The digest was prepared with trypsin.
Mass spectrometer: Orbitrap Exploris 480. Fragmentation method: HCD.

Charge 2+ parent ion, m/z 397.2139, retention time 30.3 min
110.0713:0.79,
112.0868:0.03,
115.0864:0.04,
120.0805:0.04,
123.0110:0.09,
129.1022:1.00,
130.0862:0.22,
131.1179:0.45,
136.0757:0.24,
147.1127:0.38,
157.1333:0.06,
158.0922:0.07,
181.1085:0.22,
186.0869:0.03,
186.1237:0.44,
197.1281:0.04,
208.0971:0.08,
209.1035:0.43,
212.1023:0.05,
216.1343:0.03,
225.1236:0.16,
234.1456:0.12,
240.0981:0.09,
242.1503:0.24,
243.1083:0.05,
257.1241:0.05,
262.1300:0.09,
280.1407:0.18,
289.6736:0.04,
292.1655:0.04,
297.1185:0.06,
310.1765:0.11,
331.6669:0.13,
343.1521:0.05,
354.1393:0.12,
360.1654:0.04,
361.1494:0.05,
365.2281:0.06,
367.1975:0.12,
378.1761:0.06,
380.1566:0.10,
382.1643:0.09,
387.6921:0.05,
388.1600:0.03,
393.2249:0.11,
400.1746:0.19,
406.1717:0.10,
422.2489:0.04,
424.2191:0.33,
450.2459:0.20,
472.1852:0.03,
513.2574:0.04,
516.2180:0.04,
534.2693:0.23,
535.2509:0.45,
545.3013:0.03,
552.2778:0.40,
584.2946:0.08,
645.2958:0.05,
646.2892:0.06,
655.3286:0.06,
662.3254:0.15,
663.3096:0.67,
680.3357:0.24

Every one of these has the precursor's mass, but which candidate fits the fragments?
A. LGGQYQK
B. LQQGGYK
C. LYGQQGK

Select B (LQQGGYK). Matches (b and y ions) = 2 for A, 7 for B and 2 for C.

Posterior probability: 99%
Interpreted peaks: 129.1022 [y1-H2O], 130.0862 [y1-NH3], 136.0757 [imm. Y], 147.1127 [y1], 225.1236 [b2-NH3], 242.1503 [b2], 243.1083 [internal QGG], 292.1655 [y2-H2O], 310.1765 [y2], 367.1975 [y3], 406.1717 [internal QGGY], 424.2191 [y4], 535.2509 [y5-NH3], 552.2778 [y5], 663.3096 [y6-NH3], 680.3357 [y6]